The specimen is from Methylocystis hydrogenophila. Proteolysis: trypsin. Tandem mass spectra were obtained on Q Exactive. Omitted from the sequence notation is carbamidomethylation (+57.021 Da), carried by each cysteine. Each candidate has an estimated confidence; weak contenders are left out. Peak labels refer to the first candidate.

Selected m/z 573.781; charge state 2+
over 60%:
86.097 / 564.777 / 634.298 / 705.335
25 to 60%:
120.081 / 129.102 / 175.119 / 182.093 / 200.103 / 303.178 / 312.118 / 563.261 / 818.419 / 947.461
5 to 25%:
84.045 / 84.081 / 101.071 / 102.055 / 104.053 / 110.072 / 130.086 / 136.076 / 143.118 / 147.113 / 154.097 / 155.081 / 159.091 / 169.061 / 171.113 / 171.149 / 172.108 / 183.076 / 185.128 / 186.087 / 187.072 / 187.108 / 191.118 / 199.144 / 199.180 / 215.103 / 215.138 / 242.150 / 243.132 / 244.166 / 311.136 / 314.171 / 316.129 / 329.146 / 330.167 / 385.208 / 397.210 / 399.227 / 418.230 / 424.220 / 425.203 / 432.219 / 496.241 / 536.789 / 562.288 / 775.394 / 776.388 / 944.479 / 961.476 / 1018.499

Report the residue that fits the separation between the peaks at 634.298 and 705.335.
gap=71.037; residue=alanine (A); residue mass=71.037

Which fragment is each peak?
y1 (175.12) | y2 (303.18) | y3 (432.22) | y4 (563.26) | y5 (634.30) | y6 (705.34) | y7 (818.42) | y8 (947.46) | y9 (1018.50) | b2 (200.10) | b3 (329.15) | b2-H2O (182.09) | b2-NH3 (183.08) | b3-H2O (311.14) | b3-NH3 (312.12) | b4-H2O (424.22) | b4-NH3 (425.20) | b5-NH3 (496.24) | a1 (101.07) | a2 (172.11) | precursor-H2O++ (564.78) | internal-LA (185.13) | internal-EL-CO (215.14) | internal-EL (243.13) | internal-AEL (314.17) | internal-AELA (385.21) | imm. E-H2O (84.05) | imm. L/I (86.10) | imm. E (102.06) | imm. M (104.05)

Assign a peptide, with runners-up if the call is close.
QAELAAMEQR (near certain, 99%)

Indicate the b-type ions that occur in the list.
b2 and b3.

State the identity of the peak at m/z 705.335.
You are looking at y6 at m/z 705.335, which corresponds to the last 6 residues (AAMEQR), charge 1+.

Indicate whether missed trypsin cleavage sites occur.
No missed cleavages.